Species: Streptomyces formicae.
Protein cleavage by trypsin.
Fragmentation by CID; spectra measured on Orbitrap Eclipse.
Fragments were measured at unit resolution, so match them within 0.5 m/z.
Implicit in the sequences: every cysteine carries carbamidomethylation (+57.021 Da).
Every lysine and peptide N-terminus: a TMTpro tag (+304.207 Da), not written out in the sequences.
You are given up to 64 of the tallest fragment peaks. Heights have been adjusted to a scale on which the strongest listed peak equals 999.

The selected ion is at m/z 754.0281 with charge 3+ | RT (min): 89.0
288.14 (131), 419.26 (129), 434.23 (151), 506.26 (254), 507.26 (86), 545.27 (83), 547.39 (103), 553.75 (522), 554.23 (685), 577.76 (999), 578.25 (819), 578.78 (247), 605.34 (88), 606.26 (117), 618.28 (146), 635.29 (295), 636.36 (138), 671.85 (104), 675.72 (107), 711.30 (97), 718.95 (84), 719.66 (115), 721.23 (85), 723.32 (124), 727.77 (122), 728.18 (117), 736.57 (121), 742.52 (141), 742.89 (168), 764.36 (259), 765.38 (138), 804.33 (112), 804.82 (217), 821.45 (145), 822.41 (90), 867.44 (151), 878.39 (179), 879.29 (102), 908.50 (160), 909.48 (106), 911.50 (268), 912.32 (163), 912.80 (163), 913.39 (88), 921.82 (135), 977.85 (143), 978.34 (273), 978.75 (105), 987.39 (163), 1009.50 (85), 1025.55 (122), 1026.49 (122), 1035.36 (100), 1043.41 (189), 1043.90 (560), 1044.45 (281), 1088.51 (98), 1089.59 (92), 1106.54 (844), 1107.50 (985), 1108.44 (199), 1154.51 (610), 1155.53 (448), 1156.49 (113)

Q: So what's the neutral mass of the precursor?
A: 2259.062 Da = 3 × (m/z − 1.00728).

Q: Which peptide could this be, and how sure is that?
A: EIGCFNEPTSWESMIR
Posterior probability: 0.99

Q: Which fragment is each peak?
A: y2 (288.14), y3 (419.26), b1 (434.23), y4 (506.26), y4+i (507.26), b2 (547.39), y9(2+) (554.23), b7(2+) (577.76), y10(2+) or y5-NH3 (618.28), y5 (635.29), y5+i (636.36), b4 (764.36), b4+i (765.38), y6-NH3 or b11-H2O(2+) (804.33), y6 (821.45), y6+i (822.41), b12(2+) (878.39), y7 (908.50), y7+i (909.48), b5 (911.50), b5+i (912.32), b14(2+) (987.39), y8 (1009.50), b6 (1025.55), b15(2+) (1043.90), y9 (1106.54), b7 (1154.51), b7+i (1155.53)

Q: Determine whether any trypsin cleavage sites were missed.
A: Missed cleavages: none.

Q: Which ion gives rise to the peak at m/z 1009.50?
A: mz=1009.50; ion=y8; description=the last 8 residues (TSWESMIR), charge 1+